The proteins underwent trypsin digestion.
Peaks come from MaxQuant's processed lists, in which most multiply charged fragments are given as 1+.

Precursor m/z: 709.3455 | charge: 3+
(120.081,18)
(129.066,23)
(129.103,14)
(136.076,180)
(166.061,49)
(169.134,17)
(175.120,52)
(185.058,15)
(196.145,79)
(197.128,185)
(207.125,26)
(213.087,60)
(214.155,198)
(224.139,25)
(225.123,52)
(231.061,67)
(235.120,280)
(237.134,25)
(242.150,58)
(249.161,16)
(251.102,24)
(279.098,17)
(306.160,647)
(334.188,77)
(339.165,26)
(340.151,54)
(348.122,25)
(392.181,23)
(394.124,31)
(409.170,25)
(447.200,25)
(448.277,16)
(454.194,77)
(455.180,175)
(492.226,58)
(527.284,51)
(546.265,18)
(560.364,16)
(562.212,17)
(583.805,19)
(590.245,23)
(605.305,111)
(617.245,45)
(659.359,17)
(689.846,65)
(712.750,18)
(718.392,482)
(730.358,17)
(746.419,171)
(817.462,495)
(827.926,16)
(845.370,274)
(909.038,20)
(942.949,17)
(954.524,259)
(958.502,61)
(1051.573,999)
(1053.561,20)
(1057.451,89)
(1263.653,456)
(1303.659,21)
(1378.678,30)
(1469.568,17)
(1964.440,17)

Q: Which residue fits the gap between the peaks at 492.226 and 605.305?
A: Observed difference: 113.079. Matching residue: leucine or isoleucine (L/I). Residue mass: 113.084.

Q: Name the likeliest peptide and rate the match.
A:
1) QIDDYLDPDPHVLLADMR	almost certain, 99%

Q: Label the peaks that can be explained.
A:
175.120	y1
306.160	y2
492.226	y4
605.305	y5
718.392	y6
817.462	y7
954.524	y8
1051.573	y9
583.805	y10++
1263.653	y11
1378.678	y12
689.846	y12++
827.926	y14++
942.949	y16++
242.150	b2
224.139	b2-H2O
225.123	b2-NH3
339.165	b3-H2O
340.151	b3-NH3
454.194	b4-H2O
455.180	b4-NH3
845.370	b7-H2O
1057.451	b9-H2O
214.155	a2
207.125	int. PH-CO
213.087	int. DP
231.061	int. DD
235.120	int. PH
237.134	int. HV
251.102	int. DY-CO
279.098	int. DY
334.188	int. PHV
392.181	int. DYL
394.124	int. DDY
447.200	int. PDPH
546.265	int. PDPHV
136.076	imm Y

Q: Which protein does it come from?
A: GPN-loop GTPase 3 (LOC118274677, A0A2H1V8F0, Spodoptera frugiperda), residues 185 to 202 (shared; other genes: 1).

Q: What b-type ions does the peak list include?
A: b2.